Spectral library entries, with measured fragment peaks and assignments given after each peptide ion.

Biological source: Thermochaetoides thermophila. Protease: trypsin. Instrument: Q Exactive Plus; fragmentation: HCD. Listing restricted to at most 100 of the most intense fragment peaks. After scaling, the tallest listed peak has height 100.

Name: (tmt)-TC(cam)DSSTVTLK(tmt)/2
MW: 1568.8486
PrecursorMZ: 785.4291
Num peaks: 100
110.07 3
157.30 3
173.15 8
173.46 5
173.47 11
175.12 6
175.16 3
176.16 6
186.15 5
188.16 4
196.35 3
230.17 96 whole tag
248.18 15
287.19 6
303.22 13 a1
329.24 3
331.22 28 b1
360.15 3
376.27 70 y1
459.19 3
463.25 5 a2
473.33 3
489.36 31 y2
491.25 13 b2
509.26 5
534.29 3
590.41 57 y3
591.33 5
606.27 100 b3
641.42 3
665.31 4 a4
689.48 20 y4
693.31 16 b4
707.87 3
708.37 3
739.93 5
740.43 6
740.73 7
741.40 3
742.46 3
745.06 4
750.40 5
750.73 45
751.06 38
751.40 25
752.34 7 a5
753.41 3
754.41 6
762.33 4 b5-H2O
762.42 3
763.42 34
767.42 3
770.42 5
771.44 5
776.43 51 precursor-H2O(2+)
777.90 5
780.34 17 b5
790.52 17 y5
830.43 6
837.36 4
853.39 7 a6
863.37 10 b6-H2O
872.49 3
877.55 15 y6
879.97 3
881.39 39 b6
936.43 5
946.58 3 y7-H2O
952.46 10 a7
962.44 11 b7-H2O
964.59 67 y7
969.53 6
980.45 36 b7
1002.01 5
1037.48 8
1038.51 4
1047.53 3
1048.04 7
1053.51 3 a8
1063.49 11 b8-H2O
1079.61 15 y8
1081.50 32 b8
1150.56 3
1166.59 3 a9
1176.58 11 b9-H2O
1194.59 20 b9
1212.59 8
1239.64 25 y9
1323.67 3
1340.69 20
1368.71 5
1371.71 3
1379.69 3
1394.71 6
1395.72 8
1397.72 12
1411.73 20
1412.73 71
1414.74 76
1415.74 92
ID confidence: very high

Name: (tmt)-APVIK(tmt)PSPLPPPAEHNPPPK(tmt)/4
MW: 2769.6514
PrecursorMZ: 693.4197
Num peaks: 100
110.07 30 H immonium
133.04 3
159.09 5
173.46 3
173.47 17
195.11 4 int(PP)
207.09 2
224.11 2 int(HN-CO)
230.17 14 whole tag
232.14 3
237.17 4 y2(2+)
248.18 3
252.11 8 int(HN)
273.21 4 a1
285.69 15 y3(2+)
301.21 10 b1
325.16 3
334.22 21 y4(2+)
363.20 5 int(PPPA)
374.21 8
376.27 17 y1
395.19 5 int(PPAE)
447.23 3
464.25 4
473.33 30 y2
484.34 22 b5(2+)
492.24 18 int(PPPAE)
505.32 2
570.38 42 y3
576.27 2
576.38 12 b7(2+)
601.31 3
610.41 4 b4
618.40 5
629.31 5 int(PPPAEH)
640.28 5
640.77 5
642.34 3
646.29 3 int(PPAEHN)
649.42 3
650.96 4
654.74 4
663.95 3
664.07 11 b15(3+)
664.40 19 b15(3+)+i
666.43 4
667.43 100 y4
667.95 9
672.46 29
679.38 8
680.95 8
681.45 80 b9(2+)
682.31 7
684.38 4
685.45 10
687.08 6
688.03 3
689.16 3 precursor-NH3(4+)
689.41 8 precursor-NH3(4+)+i
689.66 11 precursor-NH3(4+)+2i
696.41 7
701.74 5
702.08 34 b16(3+)
705.39 7 y11(2+)
707.98 9
729.97 7 b10(2+)
734.43 2 b17(3+)
743.34 11
753.35 7
762.35 6
763.35 6
764.50 3
778.50 3 b11(2+)
781.48 8 y5
818.48 4
862.55 8 b13(2+)
872.18 4
902.52 3
913.07 6
926.57 4
927.07 44 b14(2+)
937.36 3
939.43 3
947.52 3
967.67 8 b5
975.06 3
995.60 3 b15(2+)
1004.11 4
1009.49 4
1052.62 6 b16(2+)
1053.12 10 b16(2+)+i
1060.61 3
1061.70 7
1120.46 3
1151.75 3 b7
1227.63 6
1229.64 7
1333.89 5 a9
1361.89 23 b9
1929.99 3
ID confidence: very high